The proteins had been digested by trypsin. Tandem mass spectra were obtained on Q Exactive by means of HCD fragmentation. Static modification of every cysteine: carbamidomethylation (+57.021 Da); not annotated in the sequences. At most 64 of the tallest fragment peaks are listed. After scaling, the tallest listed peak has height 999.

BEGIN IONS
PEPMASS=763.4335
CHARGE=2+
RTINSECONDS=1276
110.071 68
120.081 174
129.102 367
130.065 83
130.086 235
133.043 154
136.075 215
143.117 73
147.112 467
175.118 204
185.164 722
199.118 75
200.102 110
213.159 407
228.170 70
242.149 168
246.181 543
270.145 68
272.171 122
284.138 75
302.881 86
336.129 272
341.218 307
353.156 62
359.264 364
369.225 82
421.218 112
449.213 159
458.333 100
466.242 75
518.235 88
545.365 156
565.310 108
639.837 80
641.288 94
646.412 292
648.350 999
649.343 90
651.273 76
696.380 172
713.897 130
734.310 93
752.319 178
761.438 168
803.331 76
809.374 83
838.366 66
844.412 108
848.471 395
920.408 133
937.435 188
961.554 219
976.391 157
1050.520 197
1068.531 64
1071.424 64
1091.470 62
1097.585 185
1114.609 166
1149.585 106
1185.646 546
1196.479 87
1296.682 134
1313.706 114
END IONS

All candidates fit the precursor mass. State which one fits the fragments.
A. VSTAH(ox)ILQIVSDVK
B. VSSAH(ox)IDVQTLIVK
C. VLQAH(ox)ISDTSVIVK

C
Matching the b and y ions to the spectrum gives 3 for A, 4 for B and 17 for C.

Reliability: probable
Peak assignments: y1 (147.11) | y2 (246.18) | y3 (359.26) | y4 (458.33) | y5 (545.37) | y6 (646.41) | y7 (761.44) | y8 (848.47) | y9 (961.55) | y10 (1114.61) | y11 (1185.65) | y12 (1313.71) | y13^2+ (713.90) | b2 (213.16) | b3 (341.22) | b5 (565.31) | b10 (1068.53) | y1-H2O (129.10) | y1-NH3 (130.09) | y2-H2O (228.17) | y10-NH3 (1097.59) | y12-NH3 (1296.68) | y12-H2O^2+ (648.35) | b10-H2O (1050.52) | b11-H2O (1149.59) | a2 (185.16) | internal QA (200.10) | internal LQ (242.15) | internal QAH(ox) (353.16) | internal LQAH(ox) (466.24) | imm(H) (110.07)